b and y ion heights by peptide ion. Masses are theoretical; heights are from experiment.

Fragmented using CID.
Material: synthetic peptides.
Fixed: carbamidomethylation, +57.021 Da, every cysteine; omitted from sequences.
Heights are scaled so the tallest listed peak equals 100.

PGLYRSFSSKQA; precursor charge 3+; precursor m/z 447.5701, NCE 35
(155.081, 7) [b2]
(217.124, 1) [y4++]
(218.114, 6) [y2]
(268.166, 5) [b3]
(294.169, 3) [b5++]
(334.174, 4) [y6++]
(337.685, 3) [b6++]
(346.208, 3) [y3]
(377.690, 2) [y7++]
(411.219, 7) [b7++]
(431.229, 6) [b4]
(433.241, 14) [y4]
(454.735, 2) [b8++]
(455.741, 2) [y8++]
(498.251, 6) [b9++]
(520.273, 6) [y5]
(537.272, 20) [y9++]
(562.298, 91) [b10++]
(587.330, 4) [b5]
(593.814, 21) [y10++]
(622.325, 100) [y11++]
(626.328, 3) [b11++]
(667.341, 3) [y6]
(674.362, 3) [b6]
(754.373, 2) [y7]
(821.430, 3) [b7]
(908.462, 2) [b8]
(995.495, 4) [b9]

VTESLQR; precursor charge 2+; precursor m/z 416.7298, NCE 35
(175.119, 6) [y1]
(201.123, 33) [b2]
(303.178, 9) [y2]
(316.672, 2) [y5++]
(330.166, 2) [b3]
(367.196, 10) [y6++]
(503.294, 28) [y4]
(530.282, 3) [b5]
(632.336, 100) [y5]
(658.341, 3) [b6]
(733.384, 17) [y6]

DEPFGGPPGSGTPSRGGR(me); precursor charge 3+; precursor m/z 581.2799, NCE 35
(245.077, 22) [b2]
(546.311, 22) [y5]
(570.299, 67) [y12++]
(598.810, 78) [y13++]
(603.241, 11) [b6]
(627.321, 67) [y14++]
(700.855, 44) [y15++]
(749.381, 100) [y16++]

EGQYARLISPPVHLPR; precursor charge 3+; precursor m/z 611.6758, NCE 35
(261.661, 8) [y4++]
(272.172, 7) [y2]
(315.130, 2) [b3]
(353.169, 2) [b6++]
(359.722, 11) [y6++]
(385.256, 10) [y3]
(408.248, 100) [y7++]
(409.711, 5) [b7++]
(451.764, 28) [y8++]
(466.253, 6) [b8++]
(478.193, 1) [b4]
(508.306, 2) [y9++]
(509.769, 7) [b9++]
(522.315, 24) [y4]
(549.230, 18) [b5]
(558.296, 9) [b10++]
(564.848, 3) [y10++]
(621.383, 8) [y5]
(642.899, 5) [y11++]
(656.356, 5) [b12++]
(678.417, 18) [y12++]
(705.331, 4) [b6]
(718.436, 52) [y6]
(724.886, 8) [b13++]
(759.949, 32) [y13++]
(781.428, 7) [b14++]
(815.489, 37) [y7]
(818.416, 9) [b7]
(823.978, 24) [y14++]
(829.954, 3) [b15++]
(852.489, 4) [y15++]
(902.521, 29) [y8]
(931.500, 16) [b8]
(1018.532, 28) [b9]
(1311.706, 1) [b12]

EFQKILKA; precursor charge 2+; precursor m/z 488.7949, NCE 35
(218.150, 8) [y2]
(277.118, 2) [b2]
(331.234, 6) [y3]
(350.739, 3) [y6++]
(380.224, 3) [b6++]
(405.177, 2) [b3]
(424.274, 12) [y7++]
(444.318, 100) [y4]
(533.272, 2) [b4]
(572.413, 6) [y5]
(646.356, 2) [b5]
(700.472, 6) [y6]
(759.440, 10) [b6]
(887.535, 2) [b7]

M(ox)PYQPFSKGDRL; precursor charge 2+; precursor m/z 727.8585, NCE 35
(245.095, 5) [b2]
(288.203, 9) [y2]
(403.230, 2) [y3]
(408.159, 10) [b3]
(460.251, 31) [y4]
(524.283, 6) [y9++]
(536.217, 20) [b4]
(588.346, 9) [y5]
(605.814, 31) [y10++]
(654.341, 10) [y11++]
(662.311, 13) [b11++]
(675.378, 11) [y6]
(780.339, 2) [b6]
(822.447, 4) [y7]
(867.371, 2) [b7]
(919.500, 100) [y8]
(995.466, 3) [b8]
(1047.558, 30) [y9]
(1167.514, 8) [b10]
(1210.621, 6) [y10]
(1307.674, 2) [y11]

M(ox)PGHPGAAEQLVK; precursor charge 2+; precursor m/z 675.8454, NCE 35
(245.095, 4) [b2]
(246.181, 2) [y2]
(297.129, 2) [b6++]
(302.117, 3) [b3]
(359.265, 3) [y3]
(379.724, 1) [y7++]
(408.235, 4) [y8++]
(439.176, 24) [b4]
(456.761, 4) [y9++]
(487.324, 7) [y4]
(496.716, 12) [b10++]
(525.291, 15) [y10++]
(553.258, 8) [b11++]
(553.801, 39) [y11++]
(593.250, 4) [b6]
(602.328, 17) [y12++]
(616.366, 4) [y5]
(664.287, 4) [b7]
(687.404, 2) [y6]
(735.324, 1) [b8]
(758.441, 2) [y7]
(815.462, 5) [y8]
(864.367, 4) [b9]
(912.515, 100) [y9]
(992.425, 2) [b10]
(1049.574, 7) [y10]
(1105.510, 5) [b11]
(1106.595, 9) [y11]
(1203.648, 2) [y12]
(1204.578, 8) [b12]